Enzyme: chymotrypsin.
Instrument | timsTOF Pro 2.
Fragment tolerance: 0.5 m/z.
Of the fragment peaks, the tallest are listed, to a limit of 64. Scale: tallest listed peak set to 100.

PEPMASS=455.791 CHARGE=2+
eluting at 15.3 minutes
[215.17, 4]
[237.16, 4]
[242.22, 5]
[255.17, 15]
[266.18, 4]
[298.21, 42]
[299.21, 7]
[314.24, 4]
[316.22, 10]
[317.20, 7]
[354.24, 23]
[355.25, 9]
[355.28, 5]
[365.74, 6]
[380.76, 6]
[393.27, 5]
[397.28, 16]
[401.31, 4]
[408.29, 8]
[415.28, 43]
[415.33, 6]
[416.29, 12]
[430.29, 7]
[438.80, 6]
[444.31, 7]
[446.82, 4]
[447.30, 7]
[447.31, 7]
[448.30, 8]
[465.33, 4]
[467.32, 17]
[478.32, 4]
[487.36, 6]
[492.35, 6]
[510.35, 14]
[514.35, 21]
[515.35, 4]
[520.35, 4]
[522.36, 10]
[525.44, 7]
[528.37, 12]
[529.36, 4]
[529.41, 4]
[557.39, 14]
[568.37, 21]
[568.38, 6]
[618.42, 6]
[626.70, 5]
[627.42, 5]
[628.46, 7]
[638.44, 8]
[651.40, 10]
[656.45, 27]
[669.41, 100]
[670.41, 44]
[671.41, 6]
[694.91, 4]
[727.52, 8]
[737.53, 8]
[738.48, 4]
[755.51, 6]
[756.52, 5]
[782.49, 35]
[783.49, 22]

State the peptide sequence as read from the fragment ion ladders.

Precursor m/z = 455.791, charge = 2+, neutral mass = 909.567 Da.

y series, read from the C-terminus, beginning at water plus a proton (19.018):
y2 255.17: +236.15 = maybe H + V; order not shown
y3 354.24: +99.07 = V
y4 467.32: +113.08 = L/I
y5 568.37: +101.05 = T
y6 669.41: +101.04 = T
y7 782.49: +113.08 = L/I
From the last y ion to the whole peptide (MH+): 128.08 = K/Q

b series from the N-terminal end, starting value H+ (1.007):
b2 242.22: +241.21 = maybe K/Q + L/I; order not shown
b4 444.31: +202.09 = maybe A + M, or D + S, or T + T; order not shown
b5 557.39: +113.08 = L/I
b6 656.45: +99.06 = V
b7 755.51: +99.06 = V
Delta mass, final b ion to full peptide (MH+ minus water): 137.05 = H

The match is KITTIVVH (calculated mass 909.565 Da). Note that the steps do not separate L from I or K from Q.

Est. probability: 99%
Identified fragments: {"y2-H2O+": 237.16, "b2+": 242.22, "y2+": 255.17, "y3+": 354.24, "b4+": 444.31, "y4+": 467.32, "b5+": 557.39, "y5+": 568.37, "a6+": 628.46, "b6-H2O+": 638.44, "y6-H2O+": 651.40, "b6+": 656.45, "y6+": 669.41, "y6+ 13C": 670.41, "a7+": 727.52, "b7-H2O+": 737.53, "b7+": 755.51, "y7+": 782.49, "y7+ 13C": 783.49}